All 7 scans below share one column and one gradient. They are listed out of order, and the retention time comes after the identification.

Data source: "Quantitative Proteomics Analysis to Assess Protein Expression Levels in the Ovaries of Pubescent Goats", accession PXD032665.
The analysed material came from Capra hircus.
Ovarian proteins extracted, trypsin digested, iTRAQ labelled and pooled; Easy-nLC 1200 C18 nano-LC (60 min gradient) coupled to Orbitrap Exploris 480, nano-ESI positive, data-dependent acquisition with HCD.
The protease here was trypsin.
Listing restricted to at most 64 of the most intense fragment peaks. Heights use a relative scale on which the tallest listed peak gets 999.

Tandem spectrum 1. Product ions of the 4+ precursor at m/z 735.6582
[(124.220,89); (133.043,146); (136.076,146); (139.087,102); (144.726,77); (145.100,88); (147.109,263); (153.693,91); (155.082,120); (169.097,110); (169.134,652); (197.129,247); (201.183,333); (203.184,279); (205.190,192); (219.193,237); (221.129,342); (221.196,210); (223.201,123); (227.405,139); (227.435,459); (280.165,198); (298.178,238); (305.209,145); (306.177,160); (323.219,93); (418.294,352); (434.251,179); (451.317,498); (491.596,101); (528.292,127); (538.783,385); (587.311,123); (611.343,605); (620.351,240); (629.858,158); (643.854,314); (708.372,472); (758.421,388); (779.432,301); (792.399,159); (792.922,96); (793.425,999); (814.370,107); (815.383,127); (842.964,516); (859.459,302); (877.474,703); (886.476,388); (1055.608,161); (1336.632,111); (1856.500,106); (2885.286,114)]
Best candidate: [iTRAQ8plex]-ISDGDRQPLEGIVSLPVTFC[Carbamidomethyl]K[iTRAQ8plex], 99%
Labelled peaks:
133.043: immonium C(cam)
169.134: int(PV-CO)
197.129: int(PV)
305.209: intact tag
306.177: y2^2
418.294: b1
451.317: y1
528.292: y6^2
538.783: b7^2
587.311: b8^2
611.343: y2
620.351: b3
643.854: b9^2
708.372: b10^2
758.421: y3
792.399: b5
793.425: b12^2
842.964: b13^2
859.459: y4
877.474: b14-H2O^2
886.476: b14^2
Recorded at 54.1 min

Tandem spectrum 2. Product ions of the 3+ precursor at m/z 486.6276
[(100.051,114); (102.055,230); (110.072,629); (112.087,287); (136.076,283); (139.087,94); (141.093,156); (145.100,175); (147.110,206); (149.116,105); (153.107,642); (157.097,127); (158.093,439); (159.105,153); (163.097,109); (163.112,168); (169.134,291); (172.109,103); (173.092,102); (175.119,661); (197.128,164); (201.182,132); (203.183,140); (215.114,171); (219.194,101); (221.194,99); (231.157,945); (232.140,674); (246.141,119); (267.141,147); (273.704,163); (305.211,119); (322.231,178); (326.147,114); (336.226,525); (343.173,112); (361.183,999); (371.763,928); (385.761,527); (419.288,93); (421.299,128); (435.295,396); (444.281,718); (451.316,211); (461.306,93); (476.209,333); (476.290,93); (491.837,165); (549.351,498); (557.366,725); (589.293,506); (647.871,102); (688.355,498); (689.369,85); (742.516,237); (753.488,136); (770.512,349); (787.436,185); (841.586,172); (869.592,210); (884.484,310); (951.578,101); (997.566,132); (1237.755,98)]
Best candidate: [iTRAQ8plex]-RLPVVLDEGR, 99%
Labelled peaks:
102.055: immonium E
112.087: immonium R-NH3
158.093: y1-NH3
169.134: int(PV-CO)
175.119: y1
197.128: int(PV)
215.114: y2-NH3
231.157: b1^2
232.140: y2
305.211: intact tag
336.226: b3^2
343.173: y3-H2O
361.183: y3
385.761: b4^2
435.295: b5^2
461.306: b1
476.209: y4
491.837: b6^2
549.351: b7^2
557.366: b2-NH3
589.293: y5
688.355: y6
753.488: b4-NH3
770.512: b4
787.436: y7
841.586: a5
869.592: b5
884.484: y8
997.566: y9
Recorded at 36.9 min

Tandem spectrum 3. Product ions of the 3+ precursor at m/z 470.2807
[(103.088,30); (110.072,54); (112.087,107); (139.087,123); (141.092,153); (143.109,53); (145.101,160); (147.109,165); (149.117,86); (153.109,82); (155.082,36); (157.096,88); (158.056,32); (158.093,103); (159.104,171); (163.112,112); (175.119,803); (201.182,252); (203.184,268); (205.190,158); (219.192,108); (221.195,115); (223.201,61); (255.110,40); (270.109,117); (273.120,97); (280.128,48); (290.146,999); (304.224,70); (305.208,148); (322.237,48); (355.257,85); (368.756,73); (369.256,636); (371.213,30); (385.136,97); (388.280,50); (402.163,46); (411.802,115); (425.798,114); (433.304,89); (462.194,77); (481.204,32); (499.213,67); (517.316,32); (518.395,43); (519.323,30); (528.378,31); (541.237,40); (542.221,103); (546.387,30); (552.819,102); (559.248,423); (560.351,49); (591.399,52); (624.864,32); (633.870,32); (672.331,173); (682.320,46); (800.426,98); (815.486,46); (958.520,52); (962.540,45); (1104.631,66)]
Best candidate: [iTRAQ8plex]-K[iTRAQ8plex]LPGDDR, 98%
Labelled peaks:
112.087: immonium R-NH3
155.082: int(PG)
158.093: y1-NH3
175.119: y1
270.109: int(PGD)
273.120: y2-NH3
280.128: y5^2
290.146: y2
369.256: b1^2
385.136: int(PGDD)
425.798: b2^2
462.194: y4
541.237: y5-H2O
542.221: y5-NH3
559.248: y5
560.351: b5^2
672.331: y6
Recorded at 22.7 min

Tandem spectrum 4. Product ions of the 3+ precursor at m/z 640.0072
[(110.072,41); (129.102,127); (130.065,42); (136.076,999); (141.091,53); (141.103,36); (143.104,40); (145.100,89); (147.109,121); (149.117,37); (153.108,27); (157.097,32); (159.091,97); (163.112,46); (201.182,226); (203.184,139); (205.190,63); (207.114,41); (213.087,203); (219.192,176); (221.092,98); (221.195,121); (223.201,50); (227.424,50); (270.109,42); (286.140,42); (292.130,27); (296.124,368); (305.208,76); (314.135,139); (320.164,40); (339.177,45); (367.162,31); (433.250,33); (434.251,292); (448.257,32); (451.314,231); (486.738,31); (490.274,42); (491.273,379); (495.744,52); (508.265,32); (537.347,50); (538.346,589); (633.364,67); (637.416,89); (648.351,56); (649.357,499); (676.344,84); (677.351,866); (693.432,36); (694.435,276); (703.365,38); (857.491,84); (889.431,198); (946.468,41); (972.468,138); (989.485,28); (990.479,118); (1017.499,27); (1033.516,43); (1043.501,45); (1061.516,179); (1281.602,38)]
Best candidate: [iTRAQ8plex]-EGWPDTAYGVSK[iTRAQ8plex], 99%
Labelled peaks:
129.102: int(GV-CO)
136.076: immonium Y
157.097: int(GV)
159.091: immonium W
213.087: int(PD)
221.092: int(YG)
296.124: int(PDT-H2O)
305.208: intact tag
314.135: int(PDT)
434.251: b1
451.314: y1
491.273: b2
538.346: y2
637.416: y3
649.357: a3
677.351: b3
694.435: y4
857.491: y5
889.431: b5
972.468: b6-H2O
990.479: b6
1033.516: a7
1043.501: b7-H2O
1061.516: b7
1281.602: b9
Recorded at 38.4 min

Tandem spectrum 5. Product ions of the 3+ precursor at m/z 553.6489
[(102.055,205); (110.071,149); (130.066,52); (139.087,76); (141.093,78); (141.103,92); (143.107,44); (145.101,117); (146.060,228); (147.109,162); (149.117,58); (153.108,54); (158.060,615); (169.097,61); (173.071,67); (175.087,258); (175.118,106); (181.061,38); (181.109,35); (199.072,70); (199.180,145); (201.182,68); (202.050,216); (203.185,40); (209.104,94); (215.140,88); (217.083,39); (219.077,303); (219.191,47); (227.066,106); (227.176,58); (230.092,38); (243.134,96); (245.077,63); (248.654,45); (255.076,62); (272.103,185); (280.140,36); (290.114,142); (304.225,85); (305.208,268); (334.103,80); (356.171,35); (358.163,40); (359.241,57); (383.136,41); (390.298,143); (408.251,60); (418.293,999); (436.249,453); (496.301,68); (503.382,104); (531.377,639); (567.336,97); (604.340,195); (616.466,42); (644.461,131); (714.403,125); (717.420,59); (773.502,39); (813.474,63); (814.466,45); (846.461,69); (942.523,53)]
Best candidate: [iTRAQ8plex]-MPALEVFAHALR, 99%
Labelled peaks:
102.055: immonium E
110.071: immonium H
175.118: y1
248.654: y4^2
359.241: y3
408.251: a1
436.249: b1
496.301: y4
567.336: y5
604.340: b3
714.403: y6
717.420: b4
813.474: y7
846.461: b5
942.523: y8
Recorded at 57.0 min

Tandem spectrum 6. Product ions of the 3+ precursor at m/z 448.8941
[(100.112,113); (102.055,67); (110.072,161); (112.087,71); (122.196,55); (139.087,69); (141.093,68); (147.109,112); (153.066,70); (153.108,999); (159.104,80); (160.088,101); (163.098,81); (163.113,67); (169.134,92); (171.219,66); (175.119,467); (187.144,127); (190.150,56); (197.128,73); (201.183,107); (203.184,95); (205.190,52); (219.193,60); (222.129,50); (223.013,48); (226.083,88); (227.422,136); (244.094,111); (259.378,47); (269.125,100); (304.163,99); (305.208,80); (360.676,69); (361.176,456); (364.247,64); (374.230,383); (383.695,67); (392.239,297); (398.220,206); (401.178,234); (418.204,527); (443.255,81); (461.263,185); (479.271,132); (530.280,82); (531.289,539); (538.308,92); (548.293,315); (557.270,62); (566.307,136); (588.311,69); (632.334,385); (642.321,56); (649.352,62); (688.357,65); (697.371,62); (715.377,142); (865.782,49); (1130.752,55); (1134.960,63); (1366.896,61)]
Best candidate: [iTRAQ8plex]-SSSM[Oxidation]TLNER, 99%
Labelled peaks:
102.055: immonium E
112.087: immonium R-NH3
175.119: y1
304.163: y2
364.247: a1
392.239: b1
401.178: y3-NH3
418.204: y3
461.263: b2-H2O
479.271: b2
531.289: y4
538.308: a3
548.293: b3-H2O
566.307: b3
632.334: y5
715.377: y6-CH4SO
Recorded at 19.3 min

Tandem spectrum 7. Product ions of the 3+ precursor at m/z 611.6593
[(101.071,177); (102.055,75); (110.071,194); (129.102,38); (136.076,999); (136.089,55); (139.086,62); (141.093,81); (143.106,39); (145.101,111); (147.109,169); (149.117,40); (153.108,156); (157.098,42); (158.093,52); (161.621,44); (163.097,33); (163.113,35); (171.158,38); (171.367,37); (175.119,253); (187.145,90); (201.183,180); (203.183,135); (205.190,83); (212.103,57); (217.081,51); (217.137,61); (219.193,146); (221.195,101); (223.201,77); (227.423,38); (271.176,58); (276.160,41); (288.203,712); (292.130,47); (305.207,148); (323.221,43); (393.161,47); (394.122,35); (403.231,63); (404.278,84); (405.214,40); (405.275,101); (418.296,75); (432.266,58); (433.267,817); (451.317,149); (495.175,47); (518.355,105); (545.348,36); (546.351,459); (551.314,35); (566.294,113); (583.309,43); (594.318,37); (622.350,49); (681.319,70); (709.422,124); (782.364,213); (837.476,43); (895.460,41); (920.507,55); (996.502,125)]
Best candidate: [iTRAQ8plex]-QLYQTLTDYDIR, 99%
Labelled peaks:
101.071: immonium Q
136.076: immonium Y
158.093: y1-NH3
175.119: y1
217.081: int(TD)
271.176: y2-NH3
288.203: y2
292.130: int(YQ)
394.122: int(DYD)
403.231: y3
405.214: int(LYQ)
405.275: a1
433.267: b1
495.175: int(TDYD)
518.355: a2
546.351: b2
566.294: y4
681.319: y5
709.422: b3
782.364: y6
837.476: b4
895.460: y7
920.507: b5-H2O
996.502: y8
Recorded at 50.0 min